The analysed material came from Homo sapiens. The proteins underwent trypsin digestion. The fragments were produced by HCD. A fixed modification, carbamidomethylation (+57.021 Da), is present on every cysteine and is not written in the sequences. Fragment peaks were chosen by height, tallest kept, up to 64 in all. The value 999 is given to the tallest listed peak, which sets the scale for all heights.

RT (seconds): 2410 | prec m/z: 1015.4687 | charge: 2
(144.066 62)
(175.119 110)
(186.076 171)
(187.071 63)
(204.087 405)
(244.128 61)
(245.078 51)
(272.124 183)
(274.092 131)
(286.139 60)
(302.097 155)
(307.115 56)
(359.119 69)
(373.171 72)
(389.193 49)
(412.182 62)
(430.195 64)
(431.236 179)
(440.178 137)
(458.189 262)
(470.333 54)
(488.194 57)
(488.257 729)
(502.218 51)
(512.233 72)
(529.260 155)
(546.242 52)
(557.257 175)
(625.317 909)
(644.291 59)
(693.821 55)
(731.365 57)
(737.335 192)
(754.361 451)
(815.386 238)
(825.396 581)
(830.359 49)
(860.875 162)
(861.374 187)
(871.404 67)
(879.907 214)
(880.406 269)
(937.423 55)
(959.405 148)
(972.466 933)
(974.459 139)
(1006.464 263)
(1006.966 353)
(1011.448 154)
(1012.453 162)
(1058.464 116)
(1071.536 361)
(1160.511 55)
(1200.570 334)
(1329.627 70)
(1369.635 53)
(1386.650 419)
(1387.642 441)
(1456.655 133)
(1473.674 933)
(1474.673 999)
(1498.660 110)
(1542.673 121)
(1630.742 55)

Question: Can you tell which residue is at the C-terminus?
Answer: The residue is arginine (R).

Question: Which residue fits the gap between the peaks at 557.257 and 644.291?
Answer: Observed 87.034, residue mass 87.032, matched to serine (S).

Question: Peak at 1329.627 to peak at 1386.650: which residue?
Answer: Taking the difference yields 57.023, in agreement with glycine (G), residue mass 57.021.

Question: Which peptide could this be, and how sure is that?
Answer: VGDEGVSGEEVFAEHGGQAR 99%

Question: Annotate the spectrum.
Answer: 1474.673 -> y14 13C, 1473.674 -> y14, 972.466 -> y9, 625.317 -> y6, 488.257 -> y5, 825.396 -> y8, 754.361 -> y7, 1387.642 -> y13 13C, 1386.650 -> y13, 1071.536 -> y10, 1006.966 -> p-H2O^2+ 13C, 1200.570 -> y11, 880.406 -> y17^2+ 13C, 1006.464 -> p-H2O^2+, 458.189 -> b5, 815.386 -> y16^2+, 879.907 -> y17^2+, 737.335 -> y14^2+, 272.124 -> b3, 431.236 -> y4, 557.257 -> b6, 302.097 -> GDE internal, 529.260 -> a6, 959.405 -> b10, 440.178 -> b5-H2O, 1456.655 -> y14-NH3, 1542.673 -> b15, 1058.464 -> b11, 175.119 -> y1, 373.171 -> EGVS internal, 1329.627 -> y12, 359.119 -> GDEG internal, 430.195 -> a5, 187.071 -> EG internal, 244.128 -> a3, 286.139 -> EGV internal, 644.291 -> b7, 937.423 -> y18^2+, 693.821 -> y13^2+, 245.078 -> DE internal, 830.359 -> b9

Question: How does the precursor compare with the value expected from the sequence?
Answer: Compared with the calculated m/z (1015.4641), the error amounts to +4.5 ppm.

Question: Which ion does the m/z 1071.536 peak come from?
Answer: Peak m/z 1071.536 -> y10: the last 10 residues (VFAEHGGQAR), charge 1+.